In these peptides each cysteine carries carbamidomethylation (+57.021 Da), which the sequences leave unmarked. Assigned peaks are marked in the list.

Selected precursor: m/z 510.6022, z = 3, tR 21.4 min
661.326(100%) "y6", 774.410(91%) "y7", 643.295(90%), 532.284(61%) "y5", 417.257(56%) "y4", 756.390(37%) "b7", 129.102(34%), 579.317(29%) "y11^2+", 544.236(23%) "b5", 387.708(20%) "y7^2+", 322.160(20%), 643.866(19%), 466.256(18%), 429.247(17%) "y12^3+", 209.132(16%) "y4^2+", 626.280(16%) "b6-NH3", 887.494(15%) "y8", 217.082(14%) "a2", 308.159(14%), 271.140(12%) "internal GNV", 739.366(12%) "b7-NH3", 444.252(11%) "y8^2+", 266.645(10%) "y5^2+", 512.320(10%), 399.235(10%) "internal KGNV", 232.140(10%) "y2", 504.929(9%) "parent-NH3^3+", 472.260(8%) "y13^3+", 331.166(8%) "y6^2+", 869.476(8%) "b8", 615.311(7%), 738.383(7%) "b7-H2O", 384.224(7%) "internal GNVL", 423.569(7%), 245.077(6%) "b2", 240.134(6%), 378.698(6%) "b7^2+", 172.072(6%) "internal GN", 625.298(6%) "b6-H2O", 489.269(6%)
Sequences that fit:
#1 DEKGNVLLEDGKGR (99%)
Precursor mass error: +0.2 ppm | Share of listed intensity explained: 73% | Order not fixed by the main ion series: G4-N5, G11-K12, G13-R14

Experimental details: Recorded for this sample: run type: standard. Precursors were fragmented using HCD. No biological sample was used; the peptides were synthesised.